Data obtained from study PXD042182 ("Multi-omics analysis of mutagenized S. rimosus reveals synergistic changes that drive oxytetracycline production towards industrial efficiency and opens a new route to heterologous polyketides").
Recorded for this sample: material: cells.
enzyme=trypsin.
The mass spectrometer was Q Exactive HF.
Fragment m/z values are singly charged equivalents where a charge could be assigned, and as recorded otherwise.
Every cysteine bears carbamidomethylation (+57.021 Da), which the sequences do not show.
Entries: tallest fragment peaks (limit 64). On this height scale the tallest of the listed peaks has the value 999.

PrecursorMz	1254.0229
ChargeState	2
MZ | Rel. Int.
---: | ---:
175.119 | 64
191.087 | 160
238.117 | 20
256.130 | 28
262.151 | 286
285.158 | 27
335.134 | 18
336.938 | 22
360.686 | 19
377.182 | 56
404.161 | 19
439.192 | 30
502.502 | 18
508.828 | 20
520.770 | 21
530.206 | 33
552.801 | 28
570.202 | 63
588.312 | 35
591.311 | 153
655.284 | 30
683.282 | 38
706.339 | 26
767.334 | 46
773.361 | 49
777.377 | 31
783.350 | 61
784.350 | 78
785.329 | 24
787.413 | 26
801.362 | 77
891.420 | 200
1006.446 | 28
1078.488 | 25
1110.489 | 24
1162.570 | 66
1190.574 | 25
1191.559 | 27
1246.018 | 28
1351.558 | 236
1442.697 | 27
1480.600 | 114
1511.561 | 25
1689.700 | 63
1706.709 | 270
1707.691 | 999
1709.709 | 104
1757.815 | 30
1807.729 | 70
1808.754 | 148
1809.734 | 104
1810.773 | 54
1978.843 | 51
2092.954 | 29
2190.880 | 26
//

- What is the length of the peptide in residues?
  Residue count: 24.

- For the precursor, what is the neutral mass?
  The calculation (m/z − 1.00728) × 2 returns 2506.031 Da.

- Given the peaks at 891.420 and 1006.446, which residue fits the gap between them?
  That is a gap of 115.026, so it matches aspartate (D) (residue mass 115.027).

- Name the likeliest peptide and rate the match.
  GPTCNGLTPEEGGCADNADTLDSR (confidence 99%)

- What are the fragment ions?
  [(262.151, "y2"), (1706.709, "y16"), (1351.558, "y13"), (891.420, "y8"), (591.311, "y5"), (1480.600, "y14"), (801.362, "b8"), (1807.729, "y17"), (175.119, "y1"), (570.202, "b6-NH3"), (783.350, "b8-H2O"), (377.182, "y3"), (773.361, "a8"), (683.282, "b7-NH3"), (530.206, "b5"), (777.377, "y7"), (256.130, "b3"), (1006.446, "y9"), (285.158, "internal NGL"), (706.339, "y6"), (238.117, "b3-H2O")]

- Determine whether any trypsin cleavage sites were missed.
  No, none.

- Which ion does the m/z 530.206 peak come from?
  Ion: b5. m/z: 530.206. Corresponds to the first 5 residues (GPTCN), charge 1+.

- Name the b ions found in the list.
  b3, b5 and b8.

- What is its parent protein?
  DUF2690 domain-containing protein (SRIMR7_40125, A0ABY3ZEV4), residues 40 to 63.